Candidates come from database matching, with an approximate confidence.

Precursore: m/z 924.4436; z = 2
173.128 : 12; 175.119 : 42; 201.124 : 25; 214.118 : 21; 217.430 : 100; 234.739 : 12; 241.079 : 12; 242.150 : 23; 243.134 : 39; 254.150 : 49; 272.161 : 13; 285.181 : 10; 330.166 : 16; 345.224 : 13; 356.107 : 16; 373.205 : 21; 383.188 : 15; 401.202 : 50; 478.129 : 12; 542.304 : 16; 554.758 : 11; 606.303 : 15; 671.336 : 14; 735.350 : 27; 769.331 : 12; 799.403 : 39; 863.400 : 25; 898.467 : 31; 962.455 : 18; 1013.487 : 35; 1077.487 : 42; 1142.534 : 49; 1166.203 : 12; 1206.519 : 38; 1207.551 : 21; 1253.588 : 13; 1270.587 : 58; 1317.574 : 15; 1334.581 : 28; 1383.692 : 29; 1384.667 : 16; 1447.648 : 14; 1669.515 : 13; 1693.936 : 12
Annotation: y1 +R = 175.119, y3 +AV = 345.224, y5 +M(+15.99)N = 606.303, y6 +E = 735.350, y7 +Q = 863.400, y8 +V = 962.455, y9 +D = 1077.487, y10 +E = 1206.519, y11 +Q = 1334.581, b3 +ASL = 272.161, b4 +E = 401.202, y5-CH4SO = 542.304, y7-CH4SO = 799.403, y8-CH4SO = 898.467, y10-CH4SO = 1142.534, y11-NH3 = 1317.574, y12-CH4SO = 1383.692, b3-H2O = 254.150, b4-H2O = 383.188, a4 = 373.205, int(SLE) = 330.166
Peptide: ASLELQEDVQEM(+15.99)NAVR 0.99
PTMs: oxidation on M12
Chemical formula: C75H126N22O30S
Calculated monoisotopic mass: 1846.8731 Da
Share of listed intensity explained: 54%
Backbone bonds with an ion: 11 of 15
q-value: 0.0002
Neutral mass: 1846.873 Da

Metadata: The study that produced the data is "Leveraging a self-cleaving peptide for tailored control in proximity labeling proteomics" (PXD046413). Organism of origin: Homo sapiens. Experimental condition: material: cells; extract: streptavidin pull-down of biotinylated proteins. Enzyme used for proteolysis: trypsin. What were the spectra measured on? Q Exactive HF. Note that fragments of known charge are reported as if singly charged.